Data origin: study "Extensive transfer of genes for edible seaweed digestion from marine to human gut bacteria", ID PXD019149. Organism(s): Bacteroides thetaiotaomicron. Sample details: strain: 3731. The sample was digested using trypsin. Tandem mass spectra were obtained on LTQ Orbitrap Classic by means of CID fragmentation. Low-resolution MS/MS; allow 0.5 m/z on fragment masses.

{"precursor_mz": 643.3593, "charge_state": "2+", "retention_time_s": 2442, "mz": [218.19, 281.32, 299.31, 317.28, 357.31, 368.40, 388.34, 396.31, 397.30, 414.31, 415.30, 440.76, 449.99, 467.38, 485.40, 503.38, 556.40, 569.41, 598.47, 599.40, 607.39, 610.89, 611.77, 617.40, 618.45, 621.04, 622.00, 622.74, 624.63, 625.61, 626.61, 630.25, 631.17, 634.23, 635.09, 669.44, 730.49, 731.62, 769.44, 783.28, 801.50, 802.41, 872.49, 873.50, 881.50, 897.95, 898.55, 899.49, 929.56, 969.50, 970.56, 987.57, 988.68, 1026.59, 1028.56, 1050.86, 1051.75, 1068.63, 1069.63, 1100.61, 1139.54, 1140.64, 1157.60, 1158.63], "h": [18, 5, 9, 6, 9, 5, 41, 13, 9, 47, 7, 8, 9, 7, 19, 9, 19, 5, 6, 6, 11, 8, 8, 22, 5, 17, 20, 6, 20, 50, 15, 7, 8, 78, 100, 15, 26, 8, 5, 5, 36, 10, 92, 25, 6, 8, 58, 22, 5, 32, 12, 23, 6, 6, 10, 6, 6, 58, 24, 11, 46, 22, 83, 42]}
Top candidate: KGLDAALNDAVAK
ID confidence: 99%
Alternatives: n/a
Theoretical neutral mass: 1284.7038 Da
Share of listed intensity explained: 69%
Bonds covered: 12 of 12
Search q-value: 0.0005
From protein: Large ribosomal subunit protein bL28 (rpmB, Q8A999)
Measured neutral mass: 1284.704 Da
Order taken from the database: none
Assigned peaks: 218.19 y2+, 317.28 y3+, 388.34 y4+, 503.38 y5+, 617.40 y6+, 730.49 y7+, 801.50 y8+, 872.49 y9+, 987.57 y10+, 1100.61 y11+, 1157.60 y12+, 299.31 b3+, 414.31 b4+, 556.40 b6+, 669.44 b7+, 898.55 b9+, 449.99 b9++, 969.50 b10+, 1068.63 b11+, 1139.54 b12+, 599.40 y6-H2O+, 281.32 b3-H2O+, 396.31 b4-H2O+, 467.38 b5-H2O+, 881.50 b9-NH3+, 1051.75 b11-NH3+, 634.23 precursor-H2O++, 415.30 b4+ 13C, 618.45 y6+ 13C, 731.62 y7+ 13C, 802.41 y8+ 13C, 873.50 y9+ 13C, 899.49 b9+ 13C, 988.68 y10+ 13C, 1069.63 b11+ 13C, 1158.63 y12+ 13C